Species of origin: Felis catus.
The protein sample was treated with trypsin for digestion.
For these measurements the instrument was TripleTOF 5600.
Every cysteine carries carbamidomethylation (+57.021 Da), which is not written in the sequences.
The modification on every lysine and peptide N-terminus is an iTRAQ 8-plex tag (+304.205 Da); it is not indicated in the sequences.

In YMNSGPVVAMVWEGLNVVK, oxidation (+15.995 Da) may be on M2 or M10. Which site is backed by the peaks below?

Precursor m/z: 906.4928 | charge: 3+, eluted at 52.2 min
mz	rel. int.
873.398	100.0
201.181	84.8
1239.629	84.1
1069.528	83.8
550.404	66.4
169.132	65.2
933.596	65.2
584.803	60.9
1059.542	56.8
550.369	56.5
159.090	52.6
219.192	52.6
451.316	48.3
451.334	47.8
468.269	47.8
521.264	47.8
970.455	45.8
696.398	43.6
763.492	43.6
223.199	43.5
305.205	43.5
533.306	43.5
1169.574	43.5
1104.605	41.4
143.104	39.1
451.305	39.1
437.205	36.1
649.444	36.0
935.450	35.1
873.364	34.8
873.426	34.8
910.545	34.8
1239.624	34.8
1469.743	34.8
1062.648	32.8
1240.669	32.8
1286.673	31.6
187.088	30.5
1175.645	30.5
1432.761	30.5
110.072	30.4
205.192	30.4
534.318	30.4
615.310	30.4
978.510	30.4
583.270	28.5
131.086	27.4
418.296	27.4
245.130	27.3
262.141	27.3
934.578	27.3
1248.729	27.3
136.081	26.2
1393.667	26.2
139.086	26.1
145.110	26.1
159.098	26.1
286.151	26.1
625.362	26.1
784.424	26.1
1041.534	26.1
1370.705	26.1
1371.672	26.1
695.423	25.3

b5 at 873.398, b7 at 1069.528 and b9 at 1239.629: consistent with M2, not with M10. The peptide is YM(+15.99)NSGPVVAMVWEGLNVVK; the site is M2.

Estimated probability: 99%
Assigned peaks: 873.40 is b5, 1239.63 is b9, 1069.53 is b7, 933.60 is y6, 159.09 is Imm-W, 451.32 is y1, 468.27 is b1, 970.46 is b6, 763.49 is y4, 649.44 is y3, 1469.74 is b11, 1062.65 is y7, 615.31 is b2, 1248.73 is y8, 1041.53 is a7